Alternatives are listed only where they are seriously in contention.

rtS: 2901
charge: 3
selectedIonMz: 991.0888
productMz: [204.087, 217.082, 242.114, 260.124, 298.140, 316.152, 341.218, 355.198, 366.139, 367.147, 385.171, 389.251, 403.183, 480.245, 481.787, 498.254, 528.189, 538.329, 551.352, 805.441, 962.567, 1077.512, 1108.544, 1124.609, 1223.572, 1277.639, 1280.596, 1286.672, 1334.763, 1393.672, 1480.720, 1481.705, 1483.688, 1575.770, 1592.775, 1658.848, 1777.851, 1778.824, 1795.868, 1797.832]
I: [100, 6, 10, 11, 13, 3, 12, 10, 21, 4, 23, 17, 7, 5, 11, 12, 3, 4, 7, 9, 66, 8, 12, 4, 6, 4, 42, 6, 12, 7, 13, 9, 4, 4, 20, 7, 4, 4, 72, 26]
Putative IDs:
1. DTVSIGDSTDN[Glycan:HexNAc2Hex6]VTIR (strong, 90%)
Intensity explained: 51%
Backbone bonds with an ion: 5 of 14
Observed mass: 2970.245 Da
Stretches of unproven order: D1-T2, G6-V12, T13-R15
Marked peaks: 204.087 ox HexNAc, 217.082 b2+, 298.140 b3-H2O+, 316.152 b3+, 366.139 ox HexHexNAc, 367.147 ox HexHexNAc 13C, 385.171 b4-H2O+, 389.251 y3+, 403.183 b4+, 498.254 b5-H2O+, 528.189 ox Hex2HexNAc, 1077.512 y10+, 1277.639 y12+, 1592.775 Y0+, 1795.868 Y1+

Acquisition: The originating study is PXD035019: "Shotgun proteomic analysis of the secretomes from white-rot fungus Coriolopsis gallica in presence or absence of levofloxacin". Organism(s): Coriolopsis gallica. Conditions of this sample: strain: CLBE55 (BRFM 3473); material: culture supernatant (secretome); medium: M7 medium with 300 µM CuSO4. Protein digestion was performed with trypsin. Acquired on Q Exactive HF.